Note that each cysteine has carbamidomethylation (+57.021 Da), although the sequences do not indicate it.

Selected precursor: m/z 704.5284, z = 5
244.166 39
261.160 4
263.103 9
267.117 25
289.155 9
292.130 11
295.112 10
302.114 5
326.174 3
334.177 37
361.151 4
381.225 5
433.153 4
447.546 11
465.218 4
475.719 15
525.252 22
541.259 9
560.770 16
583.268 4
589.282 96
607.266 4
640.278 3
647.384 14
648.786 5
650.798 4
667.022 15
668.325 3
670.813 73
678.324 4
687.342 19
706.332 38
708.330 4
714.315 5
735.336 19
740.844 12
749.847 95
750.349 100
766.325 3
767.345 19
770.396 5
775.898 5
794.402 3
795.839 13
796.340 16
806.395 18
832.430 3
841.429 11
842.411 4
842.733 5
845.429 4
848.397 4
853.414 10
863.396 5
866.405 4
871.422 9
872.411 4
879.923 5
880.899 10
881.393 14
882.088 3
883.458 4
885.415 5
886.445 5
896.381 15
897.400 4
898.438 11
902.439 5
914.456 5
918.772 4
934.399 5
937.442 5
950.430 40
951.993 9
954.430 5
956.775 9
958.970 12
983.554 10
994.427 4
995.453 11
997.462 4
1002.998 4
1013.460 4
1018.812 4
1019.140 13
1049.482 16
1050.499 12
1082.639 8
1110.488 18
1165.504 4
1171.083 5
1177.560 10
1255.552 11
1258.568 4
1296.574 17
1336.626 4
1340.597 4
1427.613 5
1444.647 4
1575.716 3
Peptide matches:
#1 GIYMWDVEGRQYFDFLSAYGAVSQGHCHPK [confident, 99%]
Intensity explained: 67% | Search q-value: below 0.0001 | From protein: Ornithine aminotransferase, mitochondrial (Oat, P29758)
What each peak is:
244.17	y2
381.23	y3
541.26	y4
678.32	y5
735.34	y6
863.40	y7
950.43	y8
475.72	y8^2
1049.48	y9
525.25	y9^2
560.77	y10^2
1177.56	y11
589.28	y11^2
670.81	y12^2
447.55	y12^3
706.33	y13^2
806.40	y15^2
879.92	y16^2
937.44	y17^2
842.41	y22^3
885.42	y23^3
956.78	y25^3
1018.81	y26^3
334.18	b3
465.22	b4
766.33	b6
994.43	b8
749.85	b12^2
880.90	b14^2
954.43	b15^2
871.42	y16-NH3^2
740.84	b12-H2O^2
261.16	internal FL
263.10	internal FD
267.12	internal YM-CO
292.13	internal QY
295.11	internal YM
302.11	internal WD
433.15	internal MWD
750.35	b12^2 13C
881.39	b14^2 13C
1019.14	y26^3 13C

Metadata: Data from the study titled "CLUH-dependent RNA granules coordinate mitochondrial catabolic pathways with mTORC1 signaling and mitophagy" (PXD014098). Sample source (organism): Mus musculus. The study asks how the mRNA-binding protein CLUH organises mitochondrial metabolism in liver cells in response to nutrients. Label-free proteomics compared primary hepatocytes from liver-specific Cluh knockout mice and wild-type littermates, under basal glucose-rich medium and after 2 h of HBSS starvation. Sample conditions: material: primary hepatocytes; genotype: liver-specific Cluh knockout. Proteins were proteolysed with trypsin. The measurements used Q Exactive as the mass spectrometer and HCD for fragmentation.